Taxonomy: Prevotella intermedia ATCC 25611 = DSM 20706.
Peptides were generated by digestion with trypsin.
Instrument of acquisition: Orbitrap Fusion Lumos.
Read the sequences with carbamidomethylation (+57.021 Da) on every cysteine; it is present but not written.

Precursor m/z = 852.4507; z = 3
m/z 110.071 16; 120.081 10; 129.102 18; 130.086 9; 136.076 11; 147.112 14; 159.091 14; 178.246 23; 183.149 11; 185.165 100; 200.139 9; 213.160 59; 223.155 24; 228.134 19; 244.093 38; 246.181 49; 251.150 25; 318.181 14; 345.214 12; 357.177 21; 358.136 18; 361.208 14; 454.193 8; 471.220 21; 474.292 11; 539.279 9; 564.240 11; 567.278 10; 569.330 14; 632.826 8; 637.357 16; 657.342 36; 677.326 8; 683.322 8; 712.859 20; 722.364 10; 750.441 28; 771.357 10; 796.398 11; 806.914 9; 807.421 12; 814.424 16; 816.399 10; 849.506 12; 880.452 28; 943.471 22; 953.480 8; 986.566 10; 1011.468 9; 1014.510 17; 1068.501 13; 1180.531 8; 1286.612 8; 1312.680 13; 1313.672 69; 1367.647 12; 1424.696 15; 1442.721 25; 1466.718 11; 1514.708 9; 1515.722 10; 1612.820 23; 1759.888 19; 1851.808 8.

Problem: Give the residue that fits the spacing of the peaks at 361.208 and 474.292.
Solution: A difference of 113.084 is observed; it matches leucine or isoleucine (L/I), residue mass 113.084.

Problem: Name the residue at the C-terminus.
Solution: That is lysine (K).

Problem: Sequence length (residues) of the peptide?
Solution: Its length is 22 residues.

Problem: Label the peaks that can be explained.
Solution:
- 185.17: a2
- 1313.67: y11
- 213.16: b2
- 246.18: y2
- 244.09: int(NE)
- 657.34: y11++
- 880.45: y15++
- 750.44: y6
- 1442.72: y12
- 1612.82: y14
- 471.22: int(LNEN)
- 357.18: int(LNE)
- 712.86: y12-H2O++
- 228.13: int(LN)
- 1759.89: y15
- 358.14: int(NEN)
- 129.10: y1-H2O
- 110.07: immonium H
- 637.36: y5
- 1424.70: y12-H2O
- 318.18: int(IFG)
- 147.11: y1
- 361.21: y3
- 569.33: b5
- 849.51: y7
- 807.42: y14++ iso1
- 564.24: int(PN(deam)DHV)
- 474.29: y4
- 136.08: immonium Y
- 120.08: immonium F
- 986.57: y8
- 200.14: int(LN-CO)
- 130.09: y1-NH3
- 806.91: y14++
- 677.33: int(PN(deam)DHVL)

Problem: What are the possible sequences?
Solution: VILNENIFGIEPN(deam)DHVLYLDVK [high]